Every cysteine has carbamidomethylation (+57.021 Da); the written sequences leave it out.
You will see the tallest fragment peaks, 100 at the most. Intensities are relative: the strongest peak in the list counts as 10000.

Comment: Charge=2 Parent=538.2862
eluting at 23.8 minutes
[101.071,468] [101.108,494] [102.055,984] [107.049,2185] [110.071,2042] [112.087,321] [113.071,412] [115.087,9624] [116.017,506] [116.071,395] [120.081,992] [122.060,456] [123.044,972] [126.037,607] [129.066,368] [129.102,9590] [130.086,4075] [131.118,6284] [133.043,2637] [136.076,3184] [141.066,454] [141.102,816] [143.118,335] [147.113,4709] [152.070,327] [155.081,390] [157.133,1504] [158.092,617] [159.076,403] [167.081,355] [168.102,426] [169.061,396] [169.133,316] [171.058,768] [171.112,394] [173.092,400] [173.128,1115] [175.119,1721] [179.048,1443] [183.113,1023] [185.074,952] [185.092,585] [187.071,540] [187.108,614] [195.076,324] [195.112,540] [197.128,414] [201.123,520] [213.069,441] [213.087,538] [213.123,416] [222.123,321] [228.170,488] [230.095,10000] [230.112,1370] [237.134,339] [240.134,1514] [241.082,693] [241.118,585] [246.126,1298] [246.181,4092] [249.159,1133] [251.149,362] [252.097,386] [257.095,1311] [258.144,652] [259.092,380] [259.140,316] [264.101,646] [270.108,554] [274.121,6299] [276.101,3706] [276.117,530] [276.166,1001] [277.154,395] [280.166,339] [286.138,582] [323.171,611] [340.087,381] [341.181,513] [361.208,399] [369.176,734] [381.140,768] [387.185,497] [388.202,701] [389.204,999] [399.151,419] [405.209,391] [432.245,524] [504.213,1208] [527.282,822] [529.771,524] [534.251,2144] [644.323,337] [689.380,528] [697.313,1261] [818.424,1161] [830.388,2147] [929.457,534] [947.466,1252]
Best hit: KEEGTVADVK, 99%
Formula: C45H78N12O18
Theoretical neutral mass: 1074.5557 Da
Error: +2.0 ppm
Explained intensity: 28%
Backbone bonds with an ion: 7 of 9
Organism: Brugia malayi
Assigned peaks: a1 = 101.108, Imm-E = 102.055, y1-H2O = 129.102, y1-NH3 = 130.086, y1 = 147.113, y2-H2O = 228.170, b2-H2O = 240.134, b2-NH3 = 241.118, y2 = 246.181, b2 = 258.144, y3 = 361.208, b3-H2O = 369.176, b3 = 387.185, y4 = 432.245, precursor-NH3++ = 529.771, b6 = 644.323, y7 = 689.380, y8 = 818.424, b8 = 830.388, b9 = 929.457, y9 = 947.466

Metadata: Source organism: Brugia malayi. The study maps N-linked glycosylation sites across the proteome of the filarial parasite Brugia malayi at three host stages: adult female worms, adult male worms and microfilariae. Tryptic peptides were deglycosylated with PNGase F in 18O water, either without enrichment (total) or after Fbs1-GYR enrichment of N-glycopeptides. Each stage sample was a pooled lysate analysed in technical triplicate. The sample: material: microfilariae; time: microfilariae; treatment: PNGase F deglycosylation in 18O water; extract: total tryptic peptides (no enrichment). Proteolytic enzyme: trypsin. Measured on Q Exactive (HCD).